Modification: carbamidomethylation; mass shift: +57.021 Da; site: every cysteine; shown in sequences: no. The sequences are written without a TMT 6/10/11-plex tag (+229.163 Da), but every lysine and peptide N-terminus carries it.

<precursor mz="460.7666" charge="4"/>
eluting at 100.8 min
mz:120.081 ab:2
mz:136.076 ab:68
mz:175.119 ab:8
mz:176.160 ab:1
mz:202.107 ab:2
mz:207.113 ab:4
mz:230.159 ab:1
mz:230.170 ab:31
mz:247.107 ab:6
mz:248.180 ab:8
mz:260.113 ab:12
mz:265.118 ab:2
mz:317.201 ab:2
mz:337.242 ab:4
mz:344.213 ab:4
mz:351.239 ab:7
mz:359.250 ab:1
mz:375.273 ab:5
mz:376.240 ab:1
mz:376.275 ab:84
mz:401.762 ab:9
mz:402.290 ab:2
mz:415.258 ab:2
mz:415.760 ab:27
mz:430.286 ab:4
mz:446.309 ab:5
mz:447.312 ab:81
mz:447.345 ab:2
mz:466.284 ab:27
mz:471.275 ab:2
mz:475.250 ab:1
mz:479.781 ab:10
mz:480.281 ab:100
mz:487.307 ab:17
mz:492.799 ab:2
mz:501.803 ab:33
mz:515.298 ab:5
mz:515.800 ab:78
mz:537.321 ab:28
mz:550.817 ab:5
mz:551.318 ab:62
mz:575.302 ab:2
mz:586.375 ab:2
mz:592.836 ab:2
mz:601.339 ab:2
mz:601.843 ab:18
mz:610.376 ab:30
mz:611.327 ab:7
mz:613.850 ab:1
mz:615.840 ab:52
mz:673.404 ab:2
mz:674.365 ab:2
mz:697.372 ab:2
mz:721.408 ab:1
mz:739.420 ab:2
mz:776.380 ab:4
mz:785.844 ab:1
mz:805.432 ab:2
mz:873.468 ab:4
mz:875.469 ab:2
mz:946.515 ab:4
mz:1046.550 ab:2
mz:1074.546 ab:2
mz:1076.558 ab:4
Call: NKEEAAEYAK
Confidence: 99%
Modifications: only the fixed ones; Chemical formula: C73[13C]12H137N16[15N]3O25; Matched intensity: 72%; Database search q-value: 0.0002; From protein: Small ribosomal subunit protein eS6 (RPS6, P62753); Position in protein: 202-211; Protein's organism: Homo sapiens; Precursor neutral mass: 1839.037 Da
Assignments:
m/z 376.275: y1+
m/z 447.312: y2+
m/z 610.376: y3+
m/z 739.420: y4+
m/z 344.213: b1+
m/z 351.239: b2++
m/z 415.760: b3++
m/z 480.281: b4++
m/z 515.800: b5++
m/z 551.318: b6++
m/z 615.840: b7++
m/z 697.372: b8++
m/z 359.250: y1-NH3+
m/z 430.286: y2-NH3+
m/z 721.408: y4-H2O+
m/z 471.275: b4-H2O++
m/z 487.307: internal KE
m/z 136.076: Y immonium
m/z 230.170: intact tag

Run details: The biological material was derived from Homo sapiens. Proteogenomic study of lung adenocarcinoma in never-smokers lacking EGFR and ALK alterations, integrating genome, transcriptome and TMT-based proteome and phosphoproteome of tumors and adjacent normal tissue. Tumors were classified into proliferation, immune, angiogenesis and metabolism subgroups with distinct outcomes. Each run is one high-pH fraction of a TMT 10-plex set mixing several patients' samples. Experimental condition: material: lung tissue; clinical group: never-smoker lung adenocarcinoma without EGFR or ALK alteration; extract: tryptic peptides, high-pH reversed-phase fraction, global proteome; fraction: 10. Protein digestion was performed with trypsin. Acquired on Q Exactive with HCD.